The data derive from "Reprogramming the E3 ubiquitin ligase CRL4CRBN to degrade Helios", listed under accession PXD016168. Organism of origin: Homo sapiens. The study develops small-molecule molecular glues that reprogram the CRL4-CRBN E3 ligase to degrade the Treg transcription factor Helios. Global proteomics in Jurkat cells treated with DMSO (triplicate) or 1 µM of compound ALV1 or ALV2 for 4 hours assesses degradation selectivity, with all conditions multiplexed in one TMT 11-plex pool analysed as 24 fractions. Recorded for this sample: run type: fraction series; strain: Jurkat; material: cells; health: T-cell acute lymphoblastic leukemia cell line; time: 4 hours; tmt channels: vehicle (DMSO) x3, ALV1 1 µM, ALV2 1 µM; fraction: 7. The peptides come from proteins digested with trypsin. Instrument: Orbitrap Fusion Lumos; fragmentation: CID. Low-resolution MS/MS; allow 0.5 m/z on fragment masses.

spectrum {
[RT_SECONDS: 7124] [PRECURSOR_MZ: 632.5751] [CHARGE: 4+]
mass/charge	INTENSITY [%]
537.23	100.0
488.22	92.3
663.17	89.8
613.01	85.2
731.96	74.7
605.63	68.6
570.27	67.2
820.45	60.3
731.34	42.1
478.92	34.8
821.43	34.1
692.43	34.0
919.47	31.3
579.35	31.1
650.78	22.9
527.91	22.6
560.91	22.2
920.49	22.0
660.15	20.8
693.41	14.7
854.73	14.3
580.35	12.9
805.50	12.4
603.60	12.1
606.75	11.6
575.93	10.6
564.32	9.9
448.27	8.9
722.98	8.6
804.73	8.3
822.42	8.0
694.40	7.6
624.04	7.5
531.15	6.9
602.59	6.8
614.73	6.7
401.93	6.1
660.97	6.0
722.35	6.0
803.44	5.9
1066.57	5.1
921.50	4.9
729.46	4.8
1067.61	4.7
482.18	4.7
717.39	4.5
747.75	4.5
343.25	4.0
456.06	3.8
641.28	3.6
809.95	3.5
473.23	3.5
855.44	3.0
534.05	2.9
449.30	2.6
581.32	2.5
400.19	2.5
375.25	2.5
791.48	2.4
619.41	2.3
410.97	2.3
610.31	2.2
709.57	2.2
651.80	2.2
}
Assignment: [TMT6plex]-LPGQERPSDDHFVQIMC[Carbamidomethyl]IR
Match confidence: 99%
Calculated mass: 2526.2674 Da
Matched intensity: 75%
Cleavages seen: 10 of 18
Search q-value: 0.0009
Protein match: Protein PAT1 homolog 1 (PATL1, Q86TB9)
Location: 573-591
Measured neutral mass: 2526.271 Da
Order not shown by the fragments: P2-S8, C17-R19
Fragment annotation: 537.23 [b12^3] | 488.22 [b11^3] | 663.17 [b10^2] | 613.01 [b14^3] | 605.63 [b9^2] | 570.27 [b13^3] | 820.45 [y6] | 731.34 [b11^2] | 478.92 [y11^3] | 821.43 [y6 M+1] | 692.43 [y5] | 919.47 [y7] | 579.35 [y4] | 650.78 [b15^3 or y10-18^2] | 920.49 [y7 M+1] | 660.15 [y10^2] | 693.41 [y5 M+1] | 854.73 [b13^2] | 580.35 [y4 M+1] | 448.27 [y3] | 804.73 [b12^2] | 602.59 [y9^2] | 803.44 [y6-17] | 1066.57 [y8] | 717.39 [y11^2] | 343.25 [b1] | 449.30 [y3 M+1]